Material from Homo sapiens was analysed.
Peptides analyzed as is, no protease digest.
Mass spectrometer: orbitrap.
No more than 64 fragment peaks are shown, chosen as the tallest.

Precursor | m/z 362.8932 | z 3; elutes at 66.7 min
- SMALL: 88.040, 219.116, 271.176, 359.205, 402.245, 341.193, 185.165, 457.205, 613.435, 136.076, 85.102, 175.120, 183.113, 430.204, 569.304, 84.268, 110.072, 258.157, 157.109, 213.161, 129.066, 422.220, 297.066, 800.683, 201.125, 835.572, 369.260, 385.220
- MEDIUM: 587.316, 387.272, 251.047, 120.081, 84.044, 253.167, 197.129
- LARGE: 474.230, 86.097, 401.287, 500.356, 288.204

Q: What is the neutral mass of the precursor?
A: It is 1085.658 Da, since (m/z − 1.00728) × 3 gives that value.

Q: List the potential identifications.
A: RTTDIVIRI 99%

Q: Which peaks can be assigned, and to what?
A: 86.097 (imm. L/I), 88.040 (imm. D), 185.165 (int IV-CO), 213.161 (int IV), 258.157 (b_2), 271.176 (y_2-NH3), 288.204 (y_2), 341.193 (b_3-H2O), 359.205 (b_3), 369.260 (int VIR), 401.287 (y_3), 457.205 (b_4-NH3), 474.230 (b_4), 500.356 (y_4), 569.304 (b_5-H2O), 587.316 (b_5), 613.435 (y_5)

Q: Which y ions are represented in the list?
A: y2, y3, y4 and y5.